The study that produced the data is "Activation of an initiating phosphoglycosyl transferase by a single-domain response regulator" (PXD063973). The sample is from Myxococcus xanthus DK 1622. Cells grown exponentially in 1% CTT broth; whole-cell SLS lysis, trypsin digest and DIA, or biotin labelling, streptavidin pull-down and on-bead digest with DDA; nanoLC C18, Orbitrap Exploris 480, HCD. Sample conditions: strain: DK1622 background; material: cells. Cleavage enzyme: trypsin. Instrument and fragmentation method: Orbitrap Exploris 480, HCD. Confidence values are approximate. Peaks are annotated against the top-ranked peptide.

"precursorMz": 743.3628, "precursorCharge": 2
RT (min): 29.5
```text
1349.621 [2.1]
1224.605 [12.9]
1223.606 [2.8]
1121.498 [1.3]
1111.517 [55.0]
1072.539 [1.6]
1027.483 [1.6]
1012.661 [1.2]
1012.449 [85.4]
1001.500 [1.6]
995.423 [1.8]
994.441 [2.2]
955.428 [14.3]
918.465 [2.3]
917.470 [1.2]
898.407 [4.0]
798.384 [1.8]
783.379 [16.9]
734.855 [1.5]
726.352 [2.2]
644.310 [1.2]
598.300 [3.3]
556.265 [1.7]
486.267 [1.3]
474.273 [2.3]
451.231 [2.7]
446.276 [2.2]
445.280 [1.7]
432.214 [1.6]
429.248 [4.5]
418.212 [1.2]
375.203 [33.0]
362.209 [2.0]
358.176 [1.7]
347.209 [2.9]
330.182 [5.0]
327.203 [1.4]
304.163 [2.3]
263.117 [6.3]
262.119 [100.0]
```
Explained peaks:
262.119	b_2
304.163	y_2
327.203	int(NIV)
347.209	a_3
358.176	b_3-NH3
375.203	b_3
446.276	a_4
451.231	y_3
474.273	b_4
556.265	y_10^2
598.300	y_4
726.352	y_5
734.855	prec-NH3^2
783.379	y_6
898.407	y_7
955.428	y_8
994.441	y_9-H2O
995.423	y_9-NH3
1012.449	y_9
1111.517	y_10
1224.605	y_11
Call: FNIVGGDGQFFER
How sure: 99%
Modifications: none
Calculated mass: 1484.7048 Da
Error: +4.2 ppm
Intensity explained: 89%
Protein match: Inner membrane protein YqiK (MXAN_3571, Q1D6G2)
Organism: Myxococcus xanthus
Measured neutral mass: 1484.711 Da